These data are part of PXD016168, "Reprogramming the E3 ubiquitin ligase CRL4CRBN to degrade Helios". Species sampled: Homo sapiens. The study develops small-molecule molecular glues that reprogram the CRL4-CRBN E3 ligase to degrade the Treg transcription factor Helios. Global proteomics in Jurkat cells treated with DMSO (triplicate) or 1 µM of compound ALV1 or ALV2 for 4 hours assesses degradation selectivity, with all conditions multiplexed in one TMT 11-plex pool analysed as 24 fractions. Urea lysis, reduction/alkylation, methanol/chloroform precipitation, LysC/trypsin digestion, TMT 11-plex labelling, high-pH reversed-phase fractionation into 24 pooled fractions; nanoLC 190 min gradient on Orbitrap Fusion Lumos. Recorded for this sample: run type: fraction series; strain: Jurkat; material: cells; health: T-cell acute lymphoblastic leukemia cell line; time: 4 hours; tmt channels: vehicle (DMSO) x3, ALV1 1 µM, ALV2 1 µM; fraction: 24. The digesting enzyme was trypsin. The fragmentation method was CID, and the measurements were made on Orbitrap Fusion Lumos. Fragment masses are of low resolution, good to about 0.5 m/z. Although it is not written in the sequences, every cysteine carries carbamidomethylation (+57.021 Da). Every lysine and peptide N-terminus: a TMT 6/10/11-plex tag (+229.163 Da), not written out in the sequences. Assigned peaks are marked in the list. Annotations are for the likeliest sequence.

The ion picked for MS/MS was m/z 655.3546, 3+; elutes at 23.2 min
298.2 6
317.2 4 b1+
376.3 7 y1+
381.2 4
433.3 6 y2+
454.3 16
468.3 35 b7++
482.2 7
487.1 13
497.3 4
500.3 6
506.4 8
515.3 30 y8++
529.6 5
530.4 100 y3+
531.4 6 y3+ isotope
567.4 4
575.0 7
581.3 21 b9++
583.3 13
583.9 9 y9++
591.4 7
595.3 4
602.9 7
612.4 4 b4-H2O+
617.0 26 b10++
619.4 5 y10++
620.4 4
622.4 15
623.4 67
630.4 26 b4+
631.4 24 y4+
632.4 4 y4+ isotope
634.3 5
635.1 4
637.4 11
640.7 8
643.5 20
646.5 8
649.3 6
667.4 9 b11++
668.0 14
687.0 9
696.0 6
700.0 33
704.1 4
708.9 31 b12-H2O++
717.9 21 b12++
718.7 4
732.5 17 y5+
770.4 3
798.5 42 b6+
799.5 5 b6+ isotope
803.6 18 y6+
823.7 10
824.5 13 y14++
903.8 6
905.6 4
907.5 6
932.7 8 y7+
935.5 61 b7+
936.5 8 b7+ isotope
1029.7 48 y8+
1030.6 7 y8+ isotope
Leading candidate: SPSEPAHPEATTPGK
Reliability: secure
Molecular formula: C80[13C]8H140N20[15N]2O28
Calculated mass: 1963.0417 Da
Precursor mass error: +0.2 ppm
Share of listed intensity explained: 62%
Backbone bonds with an ion: 12 of 14
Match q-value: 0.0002
From protein: MPN domain-containing protein (MPND, Q8N594)
Protein's organism: Homo sapiens
Neutral mass: 1963.042 Da
Residues whose order the peaks leave open: P2-E4